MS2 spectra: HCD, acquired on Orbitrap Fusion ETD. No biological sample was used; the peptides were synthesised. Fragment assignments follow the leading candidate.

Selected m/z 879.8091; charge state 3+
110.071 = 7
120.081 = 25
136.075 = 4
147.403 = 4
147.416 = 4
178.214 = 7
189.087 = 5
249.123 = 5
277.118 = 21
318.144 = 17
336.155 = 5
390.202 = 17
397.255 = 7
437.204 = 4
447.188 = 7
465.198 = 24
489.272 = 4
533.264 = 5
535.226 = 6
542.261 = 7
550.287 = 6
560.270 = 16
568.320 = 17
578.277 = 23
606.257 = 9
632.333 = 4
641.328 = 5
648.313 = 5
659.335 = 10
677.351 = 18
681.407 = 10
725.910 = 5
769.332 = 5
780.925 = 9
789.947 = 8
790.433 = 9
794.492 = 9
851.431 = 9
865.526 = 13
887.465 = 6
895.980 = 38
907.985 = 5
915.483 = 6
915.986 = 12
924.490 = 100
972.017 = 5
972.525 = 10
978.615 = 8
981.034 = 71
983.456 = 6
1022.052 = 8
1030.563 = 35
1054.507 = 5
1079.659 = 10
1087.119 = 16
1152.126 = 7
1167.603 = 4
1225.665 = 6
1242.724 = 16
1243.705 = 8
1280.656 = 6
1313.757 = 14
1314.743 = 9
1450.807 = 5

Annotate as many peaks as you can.
y3	397.255
y5	568.320
y6	681.407
y7	794.492
y8	865.526
y9	978.615
y10	1079.659
y11	1242.724
y12	1313.757
y13	1450.807
y13²⁺	725.910
y14²⁺	789.947
y16²⁺	895.980
y17²⁺	924.490
y18²⁺	981.034
y19²⁺	1030.563
y20²⁺	1087.119
b2	189.087
b3	336.155
b4	465.198
b5	578.277
b6	677.351
b7	790.433
y16-NH3²⁺	887.465
y17-H2O²⁺	915.483
y17-NH3²⁺	915.986
y18-H2O²⁺	972.017
y18-NH3²⁺	972.525
y19-NH3²⁺	1022.052
b3-H2O	318.144
b4-H2O	447.188
b5-H2O	560.270
b6-H2O	659.335
a4	437.204
a5	550.287
int. TF	249.123
int. FE	277.118
int. FEL	390.202
int. FELV	489.272
imm(H)	110.071
imm(F)	120.081
imm(Y)	136.075
y12+i	1314.743

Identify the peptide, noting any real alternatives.
STFELVLGPDQHAYTLALLGNHLK, probability 99%